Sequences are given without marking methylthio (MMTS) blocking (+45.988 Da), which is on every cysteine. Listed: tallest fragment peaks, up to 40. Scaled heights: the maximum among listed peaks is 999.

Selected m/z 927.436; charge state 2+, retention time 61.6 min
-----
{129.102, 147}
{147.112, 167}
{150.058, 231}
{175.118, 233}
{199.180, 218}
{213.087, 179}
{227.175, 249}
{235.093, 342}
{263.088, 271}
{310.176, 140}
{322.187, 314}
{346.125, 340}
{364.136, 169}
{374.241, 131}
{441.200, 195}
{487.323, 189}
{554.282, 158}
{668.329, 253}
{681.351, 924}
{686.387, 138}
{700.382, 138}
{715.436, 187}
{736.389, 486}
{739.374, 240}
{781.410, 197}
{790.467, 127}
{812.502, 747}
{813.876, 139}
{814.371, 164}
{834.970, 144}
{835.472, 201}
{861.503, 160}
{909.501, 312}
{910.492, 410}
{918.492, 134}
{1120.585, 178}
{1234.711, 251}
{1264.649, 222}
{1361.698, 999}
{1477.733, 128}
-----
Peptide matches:
1) CLTEPGSGSDAASLLTSAK (confidence 0.90)
Share of listed intensity explained: 38%
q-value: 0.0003
Protein match: Isobutyryl-CoA dehydrogenase, mitochondrial (Acad8, Q9D7B6)
Organism: Mus musculus
Measured neutral mass: 1852.857 Da
Specificity: one end was not made by the enzyme
Identified fragments: y1-H2O = 129.102, y1 = 147.112, a2 = 235.093, b2 = 263.088, b3-H2O = 346.125, b3 = 364.136, y15²⁺ = 681.351, y8 = 790.467, y9 = 861.503, y12 = 1120.585, y14 = 1264.649, y15 = 1361.698

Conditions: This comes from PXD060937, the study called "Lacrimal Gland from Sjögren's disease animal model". organism=Mus musculus. The sample: material: lacrimal gland; strain: NOR/LtJ (NOD-derived); health: Sjögren's disease model (dry eye); time: 38 weeks of age; extract: urea lysate, S-Trap tryptic digest. The peptides result from digestion with trypsin. Run on Orbitrap Fusion ETD, fragmented with HCD.